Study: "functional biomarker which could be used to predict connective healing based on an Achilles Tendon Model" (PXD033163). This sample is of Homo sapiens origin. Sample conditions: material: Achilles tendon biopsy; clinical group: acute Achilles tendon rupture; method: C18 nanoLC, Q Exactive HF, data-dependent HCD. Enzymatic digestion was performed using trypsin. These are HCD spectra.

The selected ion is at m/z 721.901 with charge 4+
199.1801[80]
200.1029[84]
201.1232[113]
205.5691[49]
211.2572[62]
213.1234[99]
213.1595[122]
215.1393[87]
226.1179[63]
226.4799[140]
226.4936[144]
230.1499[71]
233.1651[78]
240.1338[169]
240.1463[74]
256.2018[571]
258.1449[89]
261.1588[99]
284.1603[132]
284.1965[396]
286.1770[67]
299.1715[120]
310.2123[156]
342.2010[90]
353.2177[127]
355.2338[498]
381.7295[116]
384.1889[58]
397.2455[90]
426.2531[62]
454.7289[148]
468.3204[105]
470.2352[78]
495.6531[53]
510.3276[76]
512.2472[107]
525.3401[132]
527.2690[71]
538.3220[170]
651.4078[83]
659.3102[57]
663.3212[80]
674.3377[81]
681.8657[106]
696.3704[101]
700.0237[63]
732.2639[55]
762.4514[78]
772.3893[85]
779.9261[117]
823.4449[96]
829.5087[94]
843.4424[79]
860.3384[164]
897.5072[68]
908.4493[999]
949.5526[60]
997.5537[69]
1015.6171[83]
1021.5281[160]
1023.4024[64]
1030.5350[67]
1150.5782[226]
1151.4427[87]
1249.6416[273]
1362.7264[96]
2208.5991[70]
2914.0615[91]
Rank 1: [Carbamidomethyl]-IIALGPTGAQFLSPVIVEIPHFASHGR
Match confidence: 70%
Measured neutral mass: 2883.575 Da
Marked peaks: [(200.1029, "internal-AQ"), (201.1232, "internal-LS"), (213.1595, "internal-VI"), (233.1651, "internal-FL-CO"), (256.2018, "a2"), (261.1588, "internal-FL"), (284.1603, "internal-SPV"), (284.1965, "b2"), (310.2123, "internal-PVI"), (342.2010, "internal-IVE"), (355.2338, "b3"), (397.2455, "internal-LSPV"), (454.7289, "y8²⁺"), (468.3204, "b4"), (525.3401, "b5"), (527.2690, "y5"), (538.3220, "internal-PVIVE"), (651.4078, "internal-PVIVEI"), (674.3377, "y6"), (681.8657, "y12²⁺"), (762.4514, "b8-H2O"), (779.9261, "y14²⁺"), (823.4449, "y15²⁺"), (908.4493, "y8"), (1021.5281, "y9"), (1150.5782, "y10"), (1249.6416, "y11"), (1362.7264, "y12")]